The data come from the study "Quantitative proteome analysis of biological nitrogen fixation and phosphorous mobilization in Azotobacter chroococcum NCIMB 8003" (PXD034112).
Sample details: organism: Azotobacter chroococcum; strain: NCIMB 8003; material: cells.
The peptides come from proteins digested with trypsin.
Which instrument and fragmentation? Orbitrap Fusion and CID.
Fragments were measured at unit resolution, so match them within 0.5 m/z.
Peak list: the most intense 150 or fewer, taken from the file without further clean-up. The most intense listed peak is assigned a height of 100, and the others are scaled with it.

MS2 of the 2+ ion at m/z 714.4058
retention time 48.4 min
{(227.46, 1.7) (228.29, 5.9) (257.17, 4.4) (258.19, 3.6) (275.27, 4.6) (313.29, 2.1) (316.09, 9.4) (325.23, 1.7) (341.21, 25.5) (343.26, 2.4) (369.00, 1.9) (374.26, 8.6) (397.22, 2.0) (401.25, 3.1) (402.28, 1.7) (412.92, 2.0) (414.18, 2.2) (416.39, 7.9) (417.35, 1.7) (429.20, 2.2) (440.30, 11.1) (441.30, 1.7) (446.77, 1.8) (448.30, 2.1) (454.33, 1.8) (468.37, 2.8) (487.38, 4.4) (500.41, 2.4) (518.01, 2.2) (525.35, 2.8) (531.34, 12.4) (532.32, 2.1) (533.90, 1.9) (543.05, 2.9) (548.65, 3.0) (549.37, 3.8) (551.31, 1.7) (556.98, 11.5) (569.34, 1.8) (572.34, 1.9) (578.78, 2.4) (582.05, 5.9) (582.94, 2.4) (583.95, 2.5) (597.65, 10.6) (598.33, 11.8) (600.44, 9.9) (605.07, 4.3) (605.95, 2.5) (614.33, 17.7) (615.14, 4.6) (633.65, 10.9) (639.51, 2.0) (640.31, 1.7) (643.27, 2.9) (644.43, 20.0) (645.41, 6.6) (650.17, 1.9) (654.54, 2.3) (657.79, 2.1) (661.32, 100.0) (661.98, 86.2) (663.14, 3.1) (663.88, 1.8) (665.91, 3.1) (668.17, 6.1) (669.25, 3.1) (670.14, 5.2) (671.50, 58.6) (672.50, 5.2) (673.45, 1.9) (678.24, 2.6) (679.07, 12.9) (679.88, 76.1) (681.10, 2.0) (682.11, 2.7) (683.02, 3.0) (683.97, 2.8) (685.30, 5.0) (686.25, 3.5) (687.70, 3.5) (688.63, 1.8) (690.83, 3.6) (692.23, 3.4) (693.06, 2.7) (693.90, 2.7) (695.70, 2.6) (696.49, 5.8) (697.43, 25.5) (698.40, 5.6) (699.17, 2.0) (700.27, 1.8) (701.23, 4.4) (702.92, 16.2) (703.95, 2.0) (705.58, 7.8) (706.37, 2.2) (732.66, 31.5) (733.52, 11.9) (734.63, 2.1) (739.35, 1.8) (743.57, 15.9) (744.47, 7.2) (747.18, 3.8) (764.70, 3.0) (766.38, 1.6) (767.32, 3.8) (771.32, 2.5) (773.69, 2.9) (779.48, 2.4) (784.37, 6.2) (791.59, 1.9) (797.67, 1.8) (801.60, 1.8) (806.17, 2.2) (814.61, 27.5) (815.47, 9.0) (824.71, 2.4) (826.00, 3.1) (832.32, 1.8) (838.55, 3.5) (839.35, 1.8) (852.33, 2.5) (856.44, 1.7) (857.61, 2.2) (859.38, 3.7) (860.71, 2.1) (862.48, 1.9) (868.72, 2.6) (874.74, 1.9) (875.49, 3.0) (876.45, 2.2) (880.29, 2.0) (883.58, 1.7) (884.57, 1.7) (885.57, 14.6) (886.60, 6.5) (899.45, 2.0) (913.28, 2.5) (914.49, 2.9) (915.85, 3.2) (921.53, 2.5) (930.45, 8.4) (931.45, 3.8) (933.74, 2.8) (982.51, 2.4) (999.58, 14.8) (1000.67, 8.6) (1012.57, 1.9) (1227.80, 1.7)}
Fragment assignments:
mz,ion
316.09,b3
401.25,a4
416.39,y3
417.35,y3 13C
429.20,b4
531.34,y4
532.32,y4 13C
556.98,y10(2+)
614.33,b6
615.14,b6 13C
644.43,y5
645.41,y5 13C
679.07,y12(2+)
685.30,b7
743.57,y6
744.47,y6 13C
784.37,b8
814.61,y7
815.47,y7 13C
885.57,y8
886.60,y8 13C
999.58,y9
1000.67,y9 13C
Match: AEDLNAAVIDLKR
Match confidence: 0.99
Chemical formula: C61H106N18O21
Calculated monoisotopic mass: 1426.7780 Da
Backbone bonds with an ion: 9 of 12